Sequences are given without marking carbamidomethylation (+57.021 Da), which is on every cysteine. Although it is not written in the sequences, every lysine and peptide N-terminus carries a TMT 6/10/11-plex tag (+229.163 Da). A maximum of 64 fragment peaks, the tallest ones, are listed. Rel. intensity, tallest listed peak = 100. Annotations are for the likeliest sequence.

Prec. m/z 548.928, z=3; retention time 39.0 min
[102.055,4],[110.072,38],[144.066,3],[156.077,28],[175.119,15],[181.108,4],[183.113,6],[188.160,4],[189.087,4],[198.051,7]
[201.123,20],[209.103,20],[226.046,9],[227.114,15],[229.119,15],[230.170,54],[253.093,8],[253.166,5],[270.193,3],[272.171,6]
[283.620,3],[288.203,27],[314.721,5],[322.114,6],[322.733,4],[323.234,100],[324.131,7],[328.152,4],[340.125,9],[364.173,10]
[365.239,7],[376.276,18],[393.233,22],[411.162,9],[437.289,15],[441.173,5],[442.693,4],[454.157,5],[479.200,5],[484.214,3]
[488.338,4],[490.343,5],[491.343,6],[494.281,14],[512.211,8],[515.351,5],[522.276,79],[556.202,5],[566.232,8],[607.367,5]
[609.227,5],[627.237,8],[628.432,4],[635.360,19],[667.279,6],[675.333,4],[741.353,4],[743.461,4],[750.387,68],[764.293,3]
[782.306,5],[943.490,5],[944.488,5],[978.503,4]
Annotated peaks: 102.055 (imm. E), 110.072 (imm. H), 156.077 (y1), 189.087 (internal TS), 201.123 (internal ID-CO), 209.103 (y2-H2O), 227.114 (y2), 229.119 (internal ID), 230.170 (cleaved tag), 253.093 (internal DH), 283.620 (y5²⁺), 322.114 (internal SDH-H2O), 324.131 (internal DHA), 340.125 (internal SDH), 364.173 (y3), 365.239 (a1), 393.233 (b1), 411.162 (internal SDHA), 441.173 (internal TSDH), 479.200 (y4), 494.281 (a2), 522.276 (b2), 566.232 (y5), 607.367 (a3), 635.360 (b3), 667.279 (y6), 750.387 (b4), 764.293 (y7-H2O), 782.306 (y7), 978.503 (b6)
Peptide matches: {"YEIDLDTSDHAH": "99%"}
Chemical formula: C68[13C]4H106N17[15N]O26; Calculated monoisotopic mass: 1643.7630 Da; Matched intensity: 61%; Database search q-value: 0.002; From protein: ATP-dependent 6-phosphofructokinase, muscle type (Pfkm, P47857); Species: Mus musculus; Termini: one end was not made by the enzyme

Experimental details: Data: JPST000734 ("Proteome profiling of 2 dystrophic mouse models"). Sample organism: Mus musculus. Experimental condition: strain: C57BL/6 background; material: tibialis anterior muscle; health: mixed: healthy and Duchenne muscular dystrophy models; time: 16 weeks of age; multiplexed genotypes: wild type, mdx, mdx52 (3 mice each); fraction: IEF fraction 22. Proteolytic enzyme: trypsin. Acquired on Q Exactive with HCD.